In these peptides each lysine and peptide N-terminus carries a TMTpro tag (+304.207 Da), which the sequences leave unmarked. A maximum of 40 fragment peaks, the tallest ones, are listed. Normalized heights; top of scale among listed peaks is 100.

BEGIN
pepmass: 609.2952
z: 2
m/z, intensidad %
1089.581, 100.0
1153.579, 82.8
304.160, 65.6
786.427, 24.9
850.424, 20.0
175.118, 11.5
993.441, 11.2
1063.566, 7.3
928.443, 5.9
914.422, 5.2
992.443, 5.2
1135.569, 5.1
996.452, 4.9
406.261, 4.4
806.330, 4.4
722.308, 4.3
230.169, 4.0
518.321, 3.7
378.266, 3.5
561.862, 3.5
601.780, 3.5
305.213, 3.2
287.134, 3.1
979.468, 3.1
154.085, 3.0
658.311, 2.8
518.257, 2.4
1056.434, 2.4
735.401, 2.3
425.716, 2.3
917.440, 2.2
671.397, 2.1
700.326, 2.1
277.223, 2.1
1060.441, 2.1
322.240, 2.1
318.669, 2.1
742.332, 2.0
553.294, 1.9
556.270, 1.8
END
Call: TM(ox)M(ox)VDER, 0.99
Formula: C42[13C]7H85N11[15N]2O18S2
Error: +0.5 ppm
Explained intensity: 30%
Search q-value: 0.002
Protein match: Ras association (RalGDS/AF-6) and pleckstrin homology domains 1 (Raph1, F2Z3U3)
Position in protein: 285-291
Protein's organism: Mus musculus
Observed mass: 1216.576 Da
Stretches of unproven order: V4-D5
Fragment matches: 175.12 y1, 287.13 y2-NH3, 304.16 y2, 305.21 whole tag, 378.27 a1, 406.26 b1, 518.26 y4, 553.29 b2, 700.33 b3, 735.40 b4-CH4SO, 850.42 b5-CH4SO, 914.42 b5, 979.47 b6-CH4SO

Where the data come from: Organism: Mus musculus. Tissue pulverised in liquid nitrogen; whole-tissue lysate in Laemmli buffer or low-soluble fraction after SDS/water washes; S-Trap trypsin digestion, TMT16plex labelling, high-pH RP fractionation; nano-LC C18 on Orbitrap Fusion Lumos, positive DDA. Experimental condition: strain: C57BL/6J; genotype: wild type; mixed in run: ages 6, 15, 24 and 30 months. Protein cleavage by trypsin. Instrument for these spectra: Orbitrap Fusion Lumos.